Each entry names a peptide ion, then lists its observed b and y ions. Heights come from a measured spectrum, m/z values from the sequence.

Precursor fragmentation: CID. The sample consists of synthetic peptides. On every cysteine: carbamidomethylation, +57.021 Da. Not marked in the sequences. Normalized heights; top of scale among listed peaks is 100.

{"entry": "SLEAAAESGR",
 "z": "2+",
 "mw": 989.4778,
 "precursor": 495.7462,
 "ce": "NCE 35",
 "ms2": [[175.119, 4, "y1"], [201.123, 37, "b2"], [232.140, 17, "y2"], [319.172, 37, "y3"], [330.166, 26, "b3"], [331.167, 18, "y7++"], [395.688, 29, "y8++"], [401.203, 31, "b4"], [448.215, 62, "y4"], [452.230, 2, "y9++"], [472.240, 56, "b5"], [519.252, 100, "y5"], [543.277, 36, "b6"], [590.289, 62, "y6"], [661.326, 63, "y7"], [672.320, 23, "b7"], [759.352, 15, "b8"], [790.369, 81, "y8"], [816.373, 3, "b9"]]}

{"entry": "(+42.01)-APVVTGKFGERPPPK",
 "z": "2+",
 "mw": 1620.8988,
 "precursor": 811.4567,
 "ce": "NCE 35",
 "ms2": [[244.166, 2, "y2"], [310.176, 18, "b3"], [341.218, 7, "y3"], [409.245, 11, "b4"], [438.271, 29, "y4"], [510.292, 3, "b5"], [528.303, 2, "y9++"], [556.814, 5, "y10++"], [592.825, 2, "b11++"], [594.372, 19, "y5"], [607.338, 13, "y11++"], [656.872, 19, "y12++"], [689.878, 4, "b13++"], [706.406, 2, "y13++"], [723.415, 6, "y6"], [738.404, 3, "b14++"], [754.933, 100, "y14++"], [780.436, 38, "y7"], [842.477, 8, "b8"], [899.499, 1, "b9"], [927.505, 53, "y8"], [1028.541, 4, "b10"], [1055.600, 12, "y9"], [1112.621, 33, "y10"], [1184.642, 51, "b11"], [1213.669, 36, "y11"], [1281.695, 2, "b12"], [1312.737, 12, "y12"], [1411.806, 2, "y13"]]}

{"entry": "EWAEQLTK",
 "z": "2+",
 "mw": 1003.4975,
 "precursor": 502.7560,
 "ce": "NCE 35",
 "ms2": [[147.113, 11, "y1"], [248.160, 48, "y2"], [316.129, 6, "b2"], [345.195, 8, "y6++"], [361.245, 35, "y3"], [438.235, 1, "y7++"], [489.303, 100, "y4"], [516.209, 2, "b4"], [618.346, 49, "y5"], [689.383, 56, "y6"], [757.352, 1, "b6"], [858.399, 3, "b7"]]}

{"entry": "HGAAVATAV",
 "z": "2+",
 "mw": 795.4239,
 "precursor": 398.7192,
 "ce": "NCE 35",
 "ms2": [[118.086, 4, "y1"], [189.123, 10, "y2"], [290.171, 6, "y3"], [304.661, 4, "b7++"], [340.180, 100, "b8++"], [361.208, 4, "y4"], [436.230, 6, "b5"], [507.267, 12, "b6"], [608.315, 28, "b7"], [679.352, 58, "b8"]]}

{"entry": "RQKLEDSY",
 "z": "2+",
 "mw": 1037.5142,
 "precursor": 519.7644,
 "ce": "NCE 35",
 "ms2": [[182.081, 32, "y1"], [269.113, 71, "y2"], [285.167, 29, "b2"], [328.198, 21, "b5++"], [377.685, 11, "y6++"], [384.140, 18, "y3"], [385.711, 100, "b6++"], [413.262, 39, "b3"], [429.227, 93, "b7++"], [441.714, 14, "y7++"], [513.183, 21, "y4"], [526.346, 29, "b4"], [626.267, 7, "y5"], [655.389, 96, "b5"], [754.362, 14, "y6"], [770.416, 86, "b6"], [857.448, 14, "b7"]]}

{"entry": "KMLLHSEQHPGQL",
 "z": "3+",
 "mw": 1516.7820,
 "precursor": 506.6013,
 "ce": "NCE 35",
 "ms2": [[243.659, 6, "b4++"], [260.160, 4, "y2"], [312.189, 4, "b5++"], [317.182, 2, "y3"], [355.705, 2, "b6++"], [373.227, 1, "b3"], [414.235, 65, "y4"], [420.226, 8, "b7++"], [448.217, 17, "y8++"], [484.255, 3, "b8++"], [486.311, 5, "b4"], [516.747, 6, "y9++"], [551.294, 2, "y5"], [552.785, 64, "b9++"], [573.289, 2, "y10++"], [601.311, 2, "b10++"], [623.370, 5, "b5"], [629.831, 23, "y11++"], [679.352, 3, "y6"], [693.851, 34, "b12++"], [695.351, 100, "y12++"], [808.395, 3, "y7"], [839.444, 2, "b7"], [895.427, 9, "y8"], [967.503, 2, "b8"]]}

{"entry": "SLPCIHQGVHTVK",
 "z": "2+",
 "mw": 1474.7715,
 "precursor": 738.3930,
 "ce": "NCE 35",
 "ms2": [[484.288, 3, "y4"], [565.282, 4, "b10++"], [589.809, 1, "y10++"], [615.806, 3, "b11++"], [638.335, 100, "y11++"], [640.378, 4, "y6"], [665.340, 6, "b12++"], [694.877, 2, "y12++"], [708.350, 3, "b6"], [768.436, 3, "y7"], [836.408, 2, "b7"], [905.495, 9, "y8"], [992.498, 4, "b9"], [1018.579, 3, "y9"], [1129.557, 3, "b10"], [1178.610, 1, "y10"], [1230.605, 1, "b11"], [1275.663, 3, "y11"]]}

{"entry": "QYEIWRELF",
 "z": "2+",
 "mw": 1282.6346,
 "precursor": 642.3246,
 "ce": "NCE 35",
 "ms2": [[279.170, 4, "y2"], [292.129, 9, "b2"], [421.172, 13, "b3"], [503.243, 17, "b7++"], [534.256, 9, "b4"], [559.785, 100, "b8++"], [564.314, 43, "y4"], [720.335, 4, "b5"], [750.393, 78, "y5"], [863.477, 22, "y6"], [876.436, 4, "b6"], [992.520, 22, "y7"], [1005.479, 13, "b7"], [1118.563, 9, "b8"]]}

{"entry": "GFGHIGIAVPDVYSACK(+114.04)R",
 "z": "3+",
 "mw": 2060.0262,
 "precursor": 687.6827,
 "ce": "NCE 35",
 "ms2": [[324.666, 1, "y4++"], [368.182, 3, "y5++"], [399.178, 3, "b4"], [417.257, 4, "y2"], [426.740, 2, "b9++"], [449.714, 11, "y6++"], [475.266, 3, "b10++"], [499.248, 10, "y7++"], [512.262, 10, "b5"], [532.780, 11, "b11++"], [556.761, 1, "y8++"], [569.283, 3, "b6"], [577.287, 18, "y3"], [582.314, 12, "b12++"], [605.288, 100, "y9++"], [648.325, 21, "y4"], [654.822, 10, "y10++"], [663.846, 11, "b13++"], [707.362, 4, "b14++"], [735.357, 38, "y5"], [742.880, 3, "b15++"], [746.882, 1, "y12++"], [753.404, 9, "b8"], [775.393, 12, "y13++"], [822.896, 5, "b16++"], [831.935, 7, "y14++"], [852.473, 59, "b9"], [898.420, 26, "y6"], [900.465, 3, "y15++"], [928.975, 1, "y16++"], [943.965, 5, "b17++"], [997.488, 3, "y7"], [1064.552, 8, "b11"], [1112.515, 2, "y8"], [1163.621, 7, "b12"], [1209.568, 12, "y9"], [1326.684, 2, "b13"]]}